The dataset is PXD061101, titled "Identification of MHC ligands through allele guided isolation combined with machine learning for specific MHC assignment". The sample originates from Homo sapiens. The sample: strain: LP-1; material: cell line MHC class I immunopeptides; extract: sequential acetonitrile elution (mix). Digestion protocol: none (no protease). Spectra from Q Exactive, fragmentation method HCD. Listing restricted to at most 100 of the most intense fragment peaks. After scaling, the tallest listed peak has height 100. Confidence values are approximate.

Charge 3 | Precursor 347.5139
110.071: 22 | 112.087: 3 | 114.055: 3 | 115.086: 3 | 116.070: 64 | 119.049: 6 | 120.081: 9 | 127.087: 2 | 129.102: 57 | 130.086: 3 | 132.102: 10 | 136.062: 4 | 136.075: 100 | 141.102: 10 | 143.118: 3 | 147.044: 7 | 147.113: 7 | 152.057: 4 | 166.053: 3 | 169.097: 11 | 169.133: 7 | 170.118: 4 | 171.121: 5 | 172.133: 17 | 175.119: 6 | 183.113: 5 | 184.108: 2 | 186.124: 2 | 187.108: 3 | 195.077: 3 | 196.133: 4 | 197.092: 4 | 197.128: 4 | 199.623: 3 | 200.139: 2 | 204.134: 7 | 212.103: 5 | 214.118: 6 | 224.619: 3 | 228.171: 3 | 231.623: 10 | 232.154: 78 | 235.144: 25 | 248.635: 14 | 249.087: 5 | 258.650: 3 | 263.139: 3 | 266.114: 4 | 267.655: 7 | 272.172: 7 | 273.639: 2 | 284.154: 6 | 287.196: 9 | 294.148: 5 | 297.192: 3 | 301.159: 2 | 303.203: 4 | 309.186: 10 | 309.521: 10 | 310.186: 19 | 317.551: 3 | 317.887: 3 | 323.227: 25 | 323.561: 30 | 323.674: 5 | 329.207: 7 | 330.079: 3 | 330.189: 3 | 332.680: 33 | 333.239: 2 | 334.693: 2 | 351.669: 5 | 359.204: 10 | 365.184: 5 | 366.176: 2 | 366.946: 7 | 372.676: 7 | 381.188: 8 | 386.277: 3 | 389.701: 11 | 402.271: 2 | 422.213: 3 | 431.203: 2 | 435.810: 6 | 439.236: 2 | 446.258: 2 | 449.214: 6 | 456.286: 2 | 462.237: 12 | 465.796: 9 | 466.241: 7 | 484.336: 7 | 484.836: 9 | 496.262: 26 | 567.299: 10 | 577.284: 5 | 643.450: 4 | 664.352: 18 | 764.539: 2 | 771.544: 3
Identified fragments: y1+ 175.119 | y2+ 272.172 | y3+ 359.204 | y4+ 496.262 | y4++ 248.635 | y5+ 567.299 | y5++ 284.154 | y6+ 664.352 | y6++ 332.680 | y7++ 389.701 | y8++ 439.236 | b2+ 263.139 | y6-H2O++ 323.674 | y7-NH3++ 381.188 | a2+ 235.144 | H immonium 110.071 | R-NH3 immonium 112.087 | Y immonium 136.075
Possible identities:
* YVNPAHSPR (confidence 99%)
Mods: none
Error: -0.1 ppm
Bonds covered: 8 of 8